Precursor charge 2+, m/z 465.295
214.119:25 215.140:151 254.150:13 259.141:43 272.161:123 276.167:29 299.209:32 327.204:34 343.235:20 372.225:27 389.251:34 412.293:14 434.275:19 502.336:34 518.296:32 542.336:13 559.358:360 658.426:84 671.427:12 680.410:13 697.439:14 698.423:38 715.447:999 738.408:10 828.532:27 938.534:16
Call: TLGVGLITR (near certain)
Modifications: none
Intensity explained: 92%
Backbone bonds with an ion: 7 of 8
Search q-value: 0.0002
Protein: Fatty acid-binding protein, muscle (FABP1, A0A3G1T1H0)
Position in protein: 22-30
Neutral mass: 928.575 Da
Peak assignments:
y2 +TR 276.167
y3 +I 389.251
y4 +L 502.336
y5 +G 559.358
y6 +V 658.426
y7 +G 715.447
y8 +L 828.532
b2 +TL 215.140
b3 +G 272.161
y2-17 259.141
y3-17 372.225
y5-17 542.336
y7-18 697.439
y7-17 698.423
b3-18 254.150
int(GVG) 214.119
int(LGVG) 327.204

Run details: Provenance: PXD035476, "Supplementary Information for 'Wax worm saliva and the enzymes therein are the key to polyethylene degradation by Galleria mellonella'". Organism of origin: Galleria mellonella. Sample conditions: material: saliva; time: larva; medium: beeswax. Enzyme used for proteolysis: trypsin. The mass spectrometer was Q Exactive HF.